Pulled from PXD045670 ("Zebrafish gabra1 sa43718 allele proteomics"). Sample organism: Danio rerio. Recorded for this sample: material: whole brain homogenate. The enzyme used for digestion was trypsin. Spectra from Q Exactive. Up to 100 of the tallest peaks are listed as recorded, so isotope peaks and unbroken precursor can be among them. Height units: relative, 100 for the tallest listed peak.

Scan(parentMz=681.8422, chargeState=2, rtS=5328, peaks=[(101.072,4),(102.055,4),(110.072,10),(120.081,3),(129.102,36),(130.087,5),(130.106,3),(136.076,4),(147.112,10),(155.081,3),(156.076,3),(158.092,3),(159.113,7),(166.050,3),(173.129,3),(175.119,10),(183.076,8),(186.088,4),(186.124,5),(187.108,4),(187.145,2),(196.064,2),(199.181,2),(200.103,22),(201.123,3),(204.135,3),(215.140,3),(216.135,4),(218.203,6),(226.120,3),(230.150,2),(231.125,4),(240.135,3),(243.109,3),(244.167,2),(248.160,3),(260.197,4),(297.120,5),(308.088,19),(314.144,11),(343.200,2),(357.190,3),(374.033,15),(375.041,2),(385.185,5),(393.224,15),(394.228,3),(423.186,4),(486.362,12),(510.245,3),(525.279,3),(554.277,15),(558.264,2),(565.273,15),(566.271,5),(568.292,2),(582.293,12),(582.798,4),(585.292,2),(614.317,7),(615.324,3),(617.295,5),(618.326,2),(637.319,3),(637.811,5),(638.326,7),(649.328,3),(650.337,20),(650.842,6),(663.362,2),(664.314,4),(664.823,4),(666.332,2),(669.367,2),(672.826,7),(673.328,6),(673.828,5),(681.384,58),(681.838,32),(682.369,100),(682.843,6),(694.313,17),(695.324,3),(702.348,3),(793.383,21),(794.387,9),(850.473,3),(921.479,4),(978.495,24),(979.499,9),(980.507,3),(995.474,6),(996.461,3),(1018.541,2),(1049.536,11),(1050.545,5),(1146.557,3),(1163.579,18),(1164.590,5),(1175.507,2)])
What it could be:
* AQNAGKVEGDAFR: very strong, 99%
PTMs: none | Chemical formula: C57H91N19O20 | Calculated mass: 1361.6688 Da | Precursor mass error: +0.8 ppm | Matched intensity: 38% | Bond coverage: 9 of 12 | From protein: Si:dkeyp-77h1.4 (si:dkeyp-77h1.4, A0ACD6B6G4) | Position in protein: 355-367 | Organism: Danio rerio | Neutral mass: 1361.670 Da | Order not shown by the fragments: A1-Q2, G9-D10, A11-F12
Identified fragments:
m/z 101.072: imm Q
m/z 102.055: imm E
m/z 120.081: imm F
m/z 158.092: y1-NH3
m/z 175.119: y1
m/z 183.076: b2-NH3
m/z 200.103: b2
m/z 243.109: internal-NAG
m/z 297.120: b3-NH3
m/z 314.144: b3
m/z 357.190: a4
m/z 385.185: b4
m/z 393.224: y3
m/z 394.228: y3+i
m/z 565.273: y5
m/z 566.271: y5+i
m/z 582.293: y11^2
m/z 582.798: y11^2+i
m/z 637.319: y12-H2O^2
m/z 637.811: y12-NH3^2
m/z 669.367: b7
m/z 681.838: precursor^2
m/z 694.313: y6
m/z 793.383: y7
m/z 794.387: y7+i
m/z 921.479: y8
m/z 978.495: y9
m/z 979.499: y9+i
m/z 980.507: y9+2i
m/z 1049.536: y10
m/z 1050.545: y10+i
m/z 1146.557: y11-NH3
m/z 1163.579: y11
m/z 1164.590: y11+i